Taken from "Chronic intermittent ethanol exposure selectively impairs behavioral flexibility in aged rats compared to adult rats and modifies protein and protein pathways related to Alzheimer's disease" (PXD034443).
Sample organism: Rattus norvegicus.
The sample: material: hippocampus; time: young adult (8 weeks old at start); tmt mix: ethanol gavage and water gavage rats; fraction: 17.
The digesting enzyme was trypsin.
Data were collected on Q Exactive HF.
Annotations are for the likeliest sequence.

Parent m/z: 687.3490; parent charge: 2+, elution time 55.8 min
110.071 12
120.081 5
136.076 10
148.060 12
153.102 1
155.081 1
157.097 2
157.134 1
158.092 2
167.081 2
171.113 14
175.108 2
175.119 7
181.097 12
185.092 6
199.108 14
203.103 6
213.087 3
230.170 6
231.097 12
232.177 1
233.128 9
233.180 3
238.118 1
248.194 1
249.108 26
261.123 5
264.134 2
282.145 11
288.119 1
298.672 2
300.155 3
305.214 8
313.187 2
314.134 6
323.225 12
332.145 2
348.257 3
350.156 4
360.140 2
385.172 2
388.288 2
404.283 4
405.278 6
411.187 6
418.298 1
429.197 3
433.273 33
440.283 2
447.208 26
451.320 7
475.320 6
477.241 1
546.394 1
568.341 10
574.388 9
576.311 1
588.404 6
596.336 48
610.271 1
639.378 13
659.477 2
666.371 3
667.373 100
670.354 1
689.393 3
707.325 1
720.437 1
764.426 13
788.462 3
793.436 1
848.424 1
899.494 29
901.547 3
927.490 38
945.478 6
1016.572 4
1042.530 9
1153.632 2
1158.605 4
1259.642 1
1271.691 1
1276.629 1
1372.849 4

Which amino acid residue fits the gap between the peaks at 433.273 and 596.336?
Subtraction gives 163.063, which matches the residue mass of tyrosine (Y) (163.063).

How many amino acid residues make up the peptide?
Number of residues: 9.

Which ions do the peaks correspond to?
136.076 → Imm-Y
148.060 → y1
171.113 → int PT-CO
175.108 → int TT-CO
181.097 → int PT-H2O
185.092 → int TT-H2O
199.108 → int PT
203.103 → int TT
231.097 → y2-H2O
233.128 → int PY-CO
249.108 → y2
261.123 → int PY
282.145 → int PTT-H2O
300.155 → int PTT
305.214 → whole tag
332.145 → y3-H2O
350.156 → y3
405.278 → a1
429.197 → y4-H2O
433.273 → b1
447.208 → y4
568.341 → a2
596.336 → b2
610.271 → y5
639.378 → a3
667.373 → b3
707.325 → y6
764.426 → b4
899.494 → a5
927.490 → b5

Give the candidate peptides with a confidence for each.
(tmtpro)-QYAPYPTTE
Est. probability: 99%

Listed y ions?
y1, y2, y3, y4, y5 and y6.